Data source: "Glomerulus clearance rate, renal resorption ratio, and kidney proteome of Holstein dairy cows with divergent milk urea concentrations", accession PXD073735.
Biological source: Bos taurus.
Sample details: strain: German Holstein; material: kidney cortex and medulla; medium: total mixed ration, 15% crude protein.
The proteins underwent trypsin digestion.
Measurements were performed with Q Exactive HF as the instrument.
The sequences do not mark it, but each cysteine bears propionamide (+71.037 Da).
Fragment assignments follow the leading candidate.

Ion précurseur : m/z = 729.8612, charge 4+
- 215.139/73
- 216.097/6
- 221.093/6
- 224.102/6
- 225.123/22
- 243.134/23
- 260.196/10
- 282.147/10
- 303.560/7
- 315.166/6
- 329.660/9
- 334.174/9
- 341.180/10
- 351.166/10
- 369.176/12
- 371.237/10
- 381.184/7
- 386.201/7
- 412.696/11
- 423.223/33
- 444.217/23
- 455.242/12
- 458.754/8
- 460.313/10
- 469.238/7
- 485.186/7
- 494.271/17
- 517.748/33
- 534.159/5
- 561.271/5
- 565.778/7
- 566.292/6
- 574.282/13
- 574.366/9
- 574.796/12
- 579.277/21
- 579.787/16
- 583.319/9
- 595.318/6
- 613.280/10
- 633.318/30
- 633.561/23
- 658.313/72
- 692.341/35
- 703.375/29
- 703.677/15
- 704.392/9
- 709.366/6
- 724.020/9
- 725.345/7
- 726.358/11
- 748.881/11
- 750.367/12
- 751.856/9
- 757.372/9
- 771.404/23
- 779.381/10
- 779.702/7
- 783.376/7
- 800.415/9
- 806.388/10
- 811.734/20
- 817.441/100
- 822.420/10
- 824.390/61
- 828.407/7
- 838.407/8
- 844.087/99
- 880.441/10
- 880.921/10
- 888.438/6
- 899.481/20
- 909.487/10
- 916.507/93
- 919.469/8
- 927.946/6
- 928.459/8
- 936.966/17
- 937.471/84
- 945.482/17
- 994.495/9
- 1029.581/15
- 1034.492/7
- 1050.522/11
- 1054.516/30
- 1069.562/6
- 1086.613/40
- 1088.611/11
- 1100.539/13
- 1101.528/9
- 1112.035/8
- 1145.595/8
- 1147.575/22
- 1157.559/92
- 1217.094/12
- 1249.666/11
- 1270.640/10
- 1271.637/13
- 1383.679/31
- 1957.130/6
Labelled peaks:
mz,ion
215.139,a2
225.123,b2-18
243.134,b2
282.147,b3-18
329.660,y5^2
369.176,b4-18
386.201,y6^2
423.223,int. PPLD
485.186,int. PEEE
561.271,y4
613.280,int. PEEEK
658.313,y5
692.341,y11^2
725.345,prec-18^4
748.881,y12^2
771.404,y6
779.381,y19^3
811.734,y20^3
822.420,y13^2
844.087,y21^3
880.441,b16^2
888.438,b9-18
899.481,y7
1054.516,y17^2
1112.035,y18^2
1157.559,y9
1217.094,y20^2
1383.679,y11
Best match: EIGSPPLDPTEHFLPEEEKLPEQER - almost certain
Calculated monoisotopic mass: 2915.4189 Da | Mass error: -1.1 ppm | Intensity explained: 38% | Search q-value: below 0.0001 | Protein match: KIF-binding protein (KIFBP, Q3SYS9) | Position in protein: 175-199 | Protein's organism: Bos taurus | Neutral mass: 2915.416 Da
Further peaks fit a co-eluting peptide: VGSHITGGDIYGIVNENSLIK/3 at m/z 729.39, with y2 260.196, b4 381.184, y4 460.313, b5 494.271, b6 595.318, b8 709.366, y7 817.441, b9 824.390, y8 916.507, b10 937.471, y10 1086.613, b11 1100.539, b13 1270.640